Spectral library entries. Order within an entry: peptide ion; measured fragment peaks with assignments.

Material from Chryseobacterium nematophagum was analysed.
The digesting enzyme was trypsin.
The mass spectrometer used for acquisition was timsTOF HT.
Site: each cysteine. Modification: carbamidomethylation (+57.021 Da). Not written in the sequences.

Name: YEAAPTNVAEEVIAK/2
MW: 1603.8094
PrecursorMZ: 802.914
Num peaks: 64
265.116 61 a2
293.113 99 b2
293.122 22
331.235 20 y3
364.149 298 b3
390.162 16
394.173 38
407.195 32 a4
415.236 20
435.186 91 b4
473.232 35
473.242 33
483.258 21 int. PTNVA
497.265 17
525.272 33
554.290 15
559.347 25 y5
621.338 61 y12²⁺
621.844 69 y12²⁺+i
656.860 16 y13²⁺
657.365 17 y13²⁺+i
688.374 17
689.394 23
694.848 20
723.377 22
741.338 27
746.342 15
755.891 19
759.425 173 y7
795.399 21
804.931 18
823.406 15
840.402 32
840.424 26
846.400 42 b8
858.495 73 y8
882.412 15
972.537 43 y9
1024.540 22
1062.539 15
1063.545 16
1073.577 19 y10
1083.564 32
1170.638 999 y11
1171.615 25
1172.656 60
1189.564 31
1224.655 17 y12-NH3
1241.670 67 y12
1256.567 15 b12-H2O
1312.712 92 y13
1329.641 15
1418.746 35
1441.759 23 y14
1488.753 18
1568.792 15
1586.801 52
1587.685 20
1587.750 41
1587.840 16
1604.707 36
1604.773 719
1604.817 239 parent
1604.890 29
How sure: confident

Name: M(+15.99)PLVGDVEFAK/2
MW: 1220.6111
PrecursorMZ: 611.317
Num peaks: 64
294.182 105 b3-CH4SO
320.195 50
358.182 97 b3
358.184 60
401.168 63 int. GDVE
469.230 51
520.240 55
531.283 50
534.292 350
542.291 75
548.239 54
548.297 65
549.315 439
559.291 63
562.803 511
576.288 81
592.791 66
593.334 140 y5
602.293 64
602.309 55 parent-H2O²⁺
602.328 173
619.272 63
647.360 75
662.323 62
674.331 54
675.350 53
675.364 70
702.382 53
708.356 64 y6
708.361 93
719.345 78
743.399 553
755.412 51
765.380 694 y7
793.410 137 b8-CH4SO
794.449 91
856.462 52
856.480 122
857.401 66 b8
857.414 68
864.447 519 y8
867.421 59
912.483 51
942.518 49
954.454 97
964.531 70
970.527 70
977.530 186 y9
987.518 126
1067.566 54
1074.585 159 y10
1074.595 133
1083.571 145
1089.555 49
1106.581 87
1107.570 136
1128.589 51
1157.623 586
1176.674 77
1187.584 56
1204.625 257
1206.647 154
1222.584 82
1223.666 999
How sure: confident

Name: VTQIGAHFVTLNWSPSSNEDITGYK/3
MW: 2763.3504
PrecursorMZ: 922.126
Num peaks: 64
468.247 34 y4
668.846 19
696.360 26 y6
719.378 24
727.384 19
734.389 128 b13²⁺
754.901 29
763.906 36
768.904 53 b14-H2O²⁺
769.405 79 b14-H2O²⁺+i
916.455 74 parent-NH3³⁺
939.452 27 y8
953.518 95 b9
1026.477 30 y9
1054.554 18
1054.578 33 b10
1113.513 17 y10
1149.648 22 b11-H2O
1167.651 78 b11
1168.671 22
1182.628 26
1193.527 19 y11-NH3
1210.562 999 y11
1213.566 38
1263.687 26 b12-H2O
1281.697 242 b12
1297.595 278 y12
1368.706 22
1408.726 22
1408.734 26
1424.718 21
1425.752 27
1425.761 22
1439.781 121
1441.731 18
1441.737 19
1449.761 48 b13-H2O
1450.743 37 b13-NH3
1455.742 27
1469.781 61
1483.673 118 y13
1509.784 61
1518.796 19
1519.776 25
1537.783 89 b14-NH3
1554.811 481 b14
1554.817 29
1597.708 74 y14
1633.856 21 b15-H2O
1710.801 19 y15
1738.896 21 b16
1811.850 38 y16
2297.125 34 b21
2324.108 28
2398.163 24 b22
2436.194 22 y22
2564.226 20 y23
2617.291 22
2729.312 21
2748.342 175
2762.288 30
2764.216 36
2764.367 336 parent
2767.362 85
How sure: confident

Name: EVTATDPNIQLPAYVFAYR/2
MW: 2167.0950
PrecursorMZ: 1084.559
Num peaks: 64
383.193 33 b4-H2O
409.220 38 y3
434.239 27
453.246 20 int. PNIQ
482.206 21
499.302 26
553.294 21
556.293 89 y4
567.294 29
595.290 22
599.269 80 b6-H2O
617.280 176 b6
654.354 30
654.362 25
705.379 27
744.364 21
782.338 34
782.406 23
813.424 30
818.419 36 y6
822.398 22
829.422 22
833.937 41 y14²⁺
853.377 23
875.927 19
922.442 42
941.451 50 b9
970.007 20
986.514 264 y8
987.498 32
1050.495 24
1068.014 20
1069.527 67 b10
1099.587 79 y9
1099.612 21
1164.571 44
1164.604 26 b11-H2O
1182.594 72
1182.604 102 b11
1227.653 93 y10
1313.623 31
1347.659 28
1524.722 34
1551.824 60
1551.839 156 y13
1551.849 41
1598.796 26
1767.905 45 y15
1784.856 41
1939.985 76 y17
1941.926 26
2101.994 22
2130.971 31
2132.057 23
2149.021 50
2149.081 58
2150.117 82
2151.000 28
2151.078 88
2153.019 47
2167.090 999
2168.032 205
2168.944 31
2170.042 338
How sure: confident